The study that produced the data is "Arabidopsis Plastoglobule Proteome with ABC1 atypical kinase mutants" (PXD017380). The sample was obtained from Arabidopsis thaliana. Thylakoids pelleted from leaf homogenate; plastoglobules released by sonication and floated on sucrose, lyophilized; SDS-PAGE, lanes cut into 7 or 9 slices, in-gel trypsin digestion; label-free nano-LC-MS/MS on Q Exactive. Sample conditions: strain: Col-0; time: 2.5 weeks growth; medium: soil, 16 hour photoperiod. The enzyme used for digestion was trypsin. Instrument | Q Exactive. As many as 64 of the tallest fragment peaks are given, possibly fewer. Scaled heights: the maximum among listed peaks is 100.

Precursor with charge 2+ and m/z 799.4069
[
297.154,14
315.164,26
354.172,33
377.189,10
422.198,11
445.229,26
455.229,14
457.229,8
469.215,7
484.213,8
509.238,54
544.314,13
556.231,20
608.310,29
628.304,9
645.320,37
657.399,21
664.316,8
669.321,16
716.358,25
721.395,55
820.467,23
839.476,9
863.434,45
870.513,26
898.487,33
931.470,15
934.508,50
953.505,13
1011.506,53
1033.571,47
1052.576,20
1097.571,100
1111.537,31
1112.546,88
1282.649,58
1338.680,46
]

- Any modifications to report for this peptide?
  Yes, as follows: oxidation on M11.

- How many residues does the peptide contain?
  Its length is 13 residues.

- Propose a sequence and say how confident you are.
  #1 VNTWYNVLVSM[Oxidation]QK, 99%

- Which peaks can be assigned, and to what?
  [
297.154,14 b3-H2O
315.164,26 b3
354.172,33 unassigned
377.189,10 unassigned
422.198,11 y3
445.229,26 unassigned
455.229,14 unassigned
457.229,8 unassigned
469.215,7 unassigned
484.213,8 b4-NH3
509.238,54 y4
544.314,13 y5-CH4SO
556.231,20 unassigned
608.310,29 y5
628.304,9 unassigned
645.320,37 unassigned
657.399,21 y6-CH4SO
664.316,8 b5
669.321,16 unassigned
716.358,25 unassigned
721.395,55 y6
820.467,23 y7
839.476,9 unassigned
863.434,45 unassigned
870.513,26 y8-CH4SO
898.487,33 unassigned
931.470,15 unassigned
934.508,50 y8
953.505,13 unassigned
1011.506,53 unassigned
1033.571,47 y9-CH4SO
1052.576,20 unassigned
1097.571,100 y9
1111.537,31 unassigned
1112.546,88 unassigned
1282.649,58 unassigned
1338.680,46 unassigned
]

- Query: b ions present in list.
  b3 and b5.

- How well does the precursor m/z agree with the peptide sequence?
  Using the theoretical m/z of 799.4058, one obtains an error of +1.4 ppm.